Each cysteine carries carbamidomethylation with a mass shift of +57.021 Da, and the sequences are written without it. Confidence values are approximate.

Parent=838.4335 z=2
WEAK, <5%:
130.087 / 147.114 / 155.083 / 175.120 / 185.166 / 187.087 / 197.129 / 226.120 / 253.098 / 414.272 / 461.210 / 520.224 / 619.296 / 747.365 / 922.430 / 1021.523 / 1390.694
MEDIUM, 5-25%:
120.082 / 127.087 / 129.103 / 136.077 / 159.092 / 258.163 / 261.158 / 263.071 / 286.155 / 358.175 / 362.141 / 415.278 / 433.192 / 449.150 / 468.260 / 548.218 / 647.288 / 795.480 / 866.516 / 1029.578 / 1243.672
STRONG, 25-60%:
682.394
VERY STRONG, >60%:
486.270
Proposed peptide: VWM[Oxidation]DVYALPVPGAGGK [99%]
Calculated mass: 1674.8440 Da | Precursor mass error: +5.1 ppm | Matched intensity: 83% | Backbone bonds with an ion: 10 of 15
Peak identities:
- 486.270: y6
- 682.394: y8
- 1029.578: y11
- 548.218: b4
- 866.516: y10
- 286.155: b2
- 362.141: int(M[Oxidation]DV)
- 795.480: y9
- 129.103: y1-H2O
- 449.150: int(WM[Oxidation]D)
- 127.087: int(PG-CO)
- 136.077: Imm-Y
- 263.071: int(M[Oxidation]D)
- 1243.672: y13
- 159.092: Imm-W
- 261.158: y3
- 647.288: b5
- 433.192: b3
- 258.163: a2
- 147.114: y1
- 619.296: a5
- 130.087: y1-NH3
- 226.120: int(PGA)
- 197.129: int(PV)
- 520.224: a4
- 155.083: int(PG)
- 1390.694: y14

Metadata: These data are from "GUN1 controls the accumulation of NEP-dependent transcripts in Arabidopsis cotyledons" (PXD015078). Sample organism: Arabidopsis thaliana. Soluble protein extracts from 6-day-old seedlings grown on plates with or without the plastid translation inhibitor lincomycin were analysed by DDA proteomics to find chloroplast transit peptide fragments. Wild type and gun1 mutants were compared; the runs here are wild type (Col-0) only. The sample: strain: Col-0; genotype: wild type; material: seedlings (cotyledons); treatment: none (no lincomycin); time: 6 days after sowing; extract: soluble protein fraction. The protease here was trypsin. Instrument | Q Exactive.